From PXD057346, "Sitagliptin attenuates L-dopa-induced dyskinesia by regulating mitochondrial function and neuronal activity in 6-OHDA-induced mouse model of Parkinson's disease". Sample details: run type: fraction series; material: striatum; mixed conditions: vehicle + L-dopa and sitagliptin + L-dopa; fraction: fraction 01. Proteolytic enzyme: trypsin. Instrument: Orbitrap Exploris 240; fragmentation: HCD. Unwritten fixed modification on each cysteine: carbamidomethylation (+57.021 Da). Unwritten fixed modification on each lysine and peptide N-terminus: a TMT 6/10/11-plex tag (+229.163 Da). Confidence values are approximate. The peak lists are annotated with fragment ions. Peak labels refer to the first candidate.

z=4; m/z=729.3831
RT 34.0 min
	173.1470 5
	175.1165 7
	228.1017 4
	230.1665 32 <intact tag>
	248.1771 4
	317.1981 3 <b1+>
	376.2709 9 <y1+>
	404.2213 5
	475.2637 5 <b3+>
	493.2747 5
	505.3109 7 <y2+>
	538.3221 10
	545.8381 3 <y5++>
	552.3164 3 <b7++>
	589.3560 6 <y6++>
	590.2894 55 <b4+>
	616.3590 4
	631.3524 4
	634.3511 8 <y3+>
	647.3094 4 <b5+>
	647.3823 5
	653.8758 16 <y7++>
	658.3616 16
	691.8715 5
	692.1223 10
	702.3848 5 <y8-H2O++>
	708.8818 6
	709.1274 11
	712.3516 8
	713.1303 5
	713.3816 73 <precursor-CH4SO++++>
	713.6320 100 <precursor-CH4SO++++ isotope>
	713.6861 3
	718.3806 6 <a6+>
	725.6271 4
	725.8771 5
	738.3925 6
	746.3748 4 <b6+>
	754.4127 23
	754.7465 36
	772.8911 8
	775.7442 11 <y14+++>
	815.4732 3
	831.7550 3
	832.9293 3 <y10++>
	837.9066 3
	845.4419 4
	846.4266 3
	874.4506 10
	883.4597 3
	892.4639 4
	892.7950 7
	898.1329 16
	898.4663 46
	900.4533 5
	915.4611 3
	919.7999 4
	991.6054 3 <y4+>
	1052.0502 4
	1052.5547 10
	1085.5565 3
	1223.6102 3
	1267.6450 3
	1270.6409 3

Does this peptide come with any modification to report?
Yes, record deamidation on N4 and oxidation on M8.

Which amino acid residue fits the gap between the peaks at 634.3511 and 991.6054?
It works out to 357.2543, which fits lysine (K) with a TMT 6/10/11-plex tag (residue mass 357.2579).

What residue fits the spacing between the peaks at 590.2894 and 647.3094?
The match is glycine (G): gap 57.0200, residue mass 57.0215.

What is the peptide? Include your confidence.
SSAN[Deamidated]GVKM[Oxidation]ENDESVKEEK, probability 99%